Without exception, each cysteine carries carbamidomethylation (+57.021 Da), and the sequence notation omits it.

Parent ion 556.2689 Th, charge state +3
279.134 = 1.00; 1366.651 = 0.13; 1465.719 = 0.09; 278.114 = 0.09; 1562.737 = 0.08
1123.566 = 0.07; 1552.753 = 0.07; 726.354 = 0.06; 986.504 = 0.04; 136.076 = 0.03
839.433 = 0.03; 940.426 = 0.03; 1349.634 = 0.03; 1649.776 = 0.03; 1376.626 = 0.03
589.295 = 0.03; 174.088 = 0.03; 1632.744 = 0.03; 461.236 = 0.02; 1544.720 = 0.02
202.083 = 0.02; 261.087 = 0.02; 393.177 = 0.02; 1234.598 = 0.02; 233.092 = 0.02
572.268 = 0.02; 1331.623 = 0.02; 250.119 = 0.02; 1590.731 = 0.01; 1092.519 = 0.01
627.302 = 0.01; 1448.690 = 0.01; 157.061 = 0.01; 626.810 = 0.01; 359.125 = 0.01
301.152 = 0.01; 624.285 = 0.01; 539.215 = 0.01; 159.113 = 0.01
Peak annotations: 1366.651 y11, 1465.719 y12, 1123.566 y9, 1552.753 y13, 726.354 y6, 986.504 y8, 839.433 y7, 1349.634 y11-NH3, 589.295 y5, 174.088 a2, 461.236 y4, 202.083 b2, 1234.598 y10-H2O, 572.268 y5-NH3, 1448.690 y12-NH3, 626.810 y10++, 301.152 b3
Candidates, best first:
- NSVNEHFIHQGQEK - 0.99
Modified residues: none
Monoisotopic mass: 1665.7859 Da
Mass error: -0.6 ppm
Bond coverage: 10 of 13
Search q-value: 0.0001
Protein: Metal transporter CNNM4-like (LOC113505583, A0A7E5WVI5)
Protein positions: 301-314
Precursor neutral mass: 1665.785 Da
Order taken from the database: G11-K14

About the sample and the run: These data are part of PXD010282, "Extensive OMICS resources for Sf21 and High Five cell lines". The study's record names Spodoptera frugiperda and Trichoplusia ni. Protein cleavage by trypsin. Charge deconvolution was applied to those fragments whose charge was readable.